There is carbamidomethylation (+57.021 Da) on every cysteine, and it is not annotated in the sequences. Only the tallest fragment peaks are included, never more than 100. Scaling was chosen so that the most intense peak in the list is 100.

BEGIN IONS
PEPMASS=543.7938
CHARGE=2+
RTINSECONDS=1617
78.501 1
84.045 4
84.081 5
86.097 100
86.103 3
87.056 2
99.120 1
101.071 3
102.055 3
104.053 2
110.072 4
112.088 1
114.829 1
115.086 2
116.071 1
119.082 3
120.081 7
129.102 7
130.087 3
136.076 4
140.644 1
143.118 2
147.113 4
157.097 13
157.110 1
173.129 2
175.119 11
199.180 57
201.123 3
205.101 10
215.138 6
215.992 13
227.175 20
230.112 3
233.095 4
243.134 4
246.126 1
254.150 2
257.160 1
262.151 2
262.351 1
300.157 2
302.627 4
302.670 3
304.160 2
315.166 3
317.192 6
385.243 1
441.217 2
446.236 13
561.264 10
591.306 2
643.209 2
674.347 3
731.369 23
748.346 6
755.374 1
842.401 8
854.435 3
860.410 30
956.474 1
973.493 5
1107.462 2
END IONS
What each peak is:
86.097 imm(L/I)
199.180 a2
860.410 y8
731.369 y7
227.175 b2
446.236 y4
175.119 y1
561.264 y5
842.401 y8-H2O
215.138 int LE-CO
317.192 y3
973.493 y9
84.045 imm(E-H2O)
243.134 int LE
674.347 y6
102.055 imm(E)
300.157 int LEG
112.088 imm(R-NH3)
157.110 y1-H2O
956.474 y9-NH3
Sequence: LLEGLDEAAR
ID confidence: very high, 99%
Close rivals: none close
Mods: none
Theoretical neutral mass: 1085.5717 Da
Backbone bonds with an ion: 8 of 9
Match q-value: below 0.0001
Neutral mass: 1085.573 Da

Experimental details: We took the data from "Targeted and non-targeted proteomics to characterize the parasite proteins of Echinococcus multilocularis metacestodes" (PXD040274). The biological material was derived from Echinococcus multilocularis. Enzymatic digestion was performed using trypsin. Spectra were acquired by HCD fragmentation.